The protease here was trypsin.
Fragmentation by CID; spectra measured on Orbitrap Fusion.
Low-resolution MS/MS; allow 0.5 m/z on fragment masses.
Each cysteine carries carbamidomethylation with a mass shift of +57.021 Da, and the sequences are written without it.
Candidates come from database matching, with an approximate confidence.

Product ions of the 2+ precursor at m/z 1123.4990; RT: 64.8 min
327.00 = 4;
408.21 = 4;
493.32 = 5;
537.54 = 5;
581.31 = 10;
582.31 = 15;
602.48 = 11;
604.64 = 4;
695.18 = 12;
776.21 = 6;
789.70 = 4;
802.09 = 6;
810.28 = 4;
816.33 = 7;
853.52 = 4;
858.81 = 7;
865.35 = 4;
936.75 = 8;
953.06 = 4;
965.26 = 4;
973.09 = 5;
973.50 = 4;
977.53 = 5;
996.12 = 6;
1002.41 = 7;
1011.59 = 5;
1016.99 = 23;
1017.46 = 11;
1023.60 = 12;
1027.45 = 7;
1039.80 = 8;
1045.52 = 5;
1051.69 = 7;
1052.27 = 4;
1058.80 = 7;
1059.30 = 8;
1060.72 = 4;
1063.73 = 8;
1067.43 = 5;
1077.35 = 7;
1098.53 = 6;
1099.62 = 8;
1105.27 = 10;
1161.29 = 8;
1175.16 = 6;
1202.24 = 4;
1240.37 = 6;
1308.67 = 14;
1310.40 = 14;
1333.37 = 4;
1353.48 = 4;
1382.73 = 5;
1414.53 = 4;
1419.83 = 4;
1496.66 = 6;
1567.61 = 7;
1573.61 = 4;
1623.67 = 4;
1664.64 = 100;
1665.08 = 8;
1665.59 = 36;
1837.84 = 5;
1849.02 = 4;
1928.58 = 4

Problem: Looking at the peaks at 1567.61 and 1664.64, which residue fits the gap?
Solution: A gap of 97.03 fits proline (P), residue mass 97.05.

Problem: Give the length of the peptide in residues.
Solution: It contains 25 residues.

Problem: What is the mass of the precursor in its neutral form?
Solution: A neutral mass of 2244.983 Da follows from (m/z − 1.00728) × 2.

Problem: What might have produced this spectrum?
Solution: AAAPSALPADAAEGDGADASSMGSR (99%)

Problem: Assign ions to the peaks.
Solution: 582.31 (b7) | 695.18 (y7) | 810.28 (y8) | 865.35 (b10) | 1016.99 (y22(2+)) | 1308.67 (b15) | 1310.40 (y14) | 1496.66 (y16) | 1567.61 (y17) | 1664.64 (y18)

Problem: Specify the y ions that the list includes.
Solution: y7, y8, y14, y16, y17, y18 and y22.

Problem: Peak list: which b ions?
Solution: b7, b10 and b15.

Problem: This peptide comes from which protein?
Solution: Myosin motor domain-containing protein (AB1Y20_016479, A0AB34ID44), residues 948 to 972.

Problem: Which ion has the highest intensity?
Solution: The peak at m/z 1664.64 is assigned to y18, which represents the last 18 residues (PADAAEGDGADASSMGSR), charge 1+.